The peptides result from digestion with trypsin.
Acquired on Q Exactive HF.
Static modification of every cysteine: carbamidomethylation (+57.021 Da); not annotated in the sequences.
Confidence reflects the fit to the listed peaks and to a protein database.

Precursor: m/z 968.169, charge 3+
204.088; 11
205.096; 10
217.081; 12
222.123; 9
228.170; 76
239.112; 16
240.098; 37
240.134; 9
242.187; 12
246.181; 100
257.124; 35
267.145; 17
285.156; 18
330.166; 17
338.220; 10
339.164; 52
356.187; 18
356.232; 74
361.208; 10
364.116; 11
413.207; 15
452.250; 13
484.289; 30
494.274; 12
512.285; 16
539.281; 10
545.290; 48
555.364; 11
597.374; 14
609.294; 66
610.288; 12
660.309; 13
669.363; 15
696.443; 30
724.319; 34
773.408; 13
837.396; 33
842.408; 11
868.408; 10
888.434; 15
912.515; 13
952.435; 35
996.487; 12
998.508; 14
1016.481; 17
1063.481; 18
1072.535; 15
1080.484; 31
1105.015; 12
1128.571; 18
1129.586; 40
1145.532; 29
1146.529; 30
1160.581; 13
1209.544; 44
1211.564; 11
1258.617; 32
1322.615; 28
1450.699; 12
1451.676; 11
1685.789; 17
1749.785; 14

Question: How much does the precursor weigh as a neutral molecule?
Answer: The m/z less the proton mass (1.00728), all multiplied by 3, is 2901.485 Da.

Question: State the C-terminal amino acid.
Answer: Lysine, i.e. K.

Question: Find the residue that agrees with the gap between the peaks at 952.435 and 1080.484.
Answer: A difference of 128.049 is observed; it matches glutamine (Q), residue mass 128.059.

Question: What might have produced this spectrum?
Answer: {"VKQQVISEIKGNQQLEQDLDTM[Oxidation]DVK": "99%"}

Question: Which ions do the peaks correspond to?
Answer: y2 = 246.181 | b2 = 228.170 | b3 = 356.232 | y5 = 609.294 | y5-CH4SO = 545.290 | y10 = 1209.544 | y8 = 952.435 | internal QQ = 257.124 | y6 = 724.319 | y7 = 837.396 | y11-CH4SO = 1258.617 | y9 = 1080.484 | b4 = 484.289 | y10-CH4SO 13C = 1146.529 | b6 = 696.443 | y10-CH4SO = 1145.532 | y11 = 1322.615 | y20-CH4SO^2+ = 1128.571 | y9-NH3 = 1063.481 | y15-CH4SO = 1685.789 | internal ISE = 330.166 | y8-CH4SO = 888.434 | y15 = 1749.785 | y7-CH4SO = 773.408 | b8 = 912.515 | y20^2+ = 1160.581 | internal IK = 242.187 | y12 = 1450.699 | internal SE = 217.081 | internal DTM[Oxidation] = 364.116 | y3 = 361.208 | b3-H2O = 338.220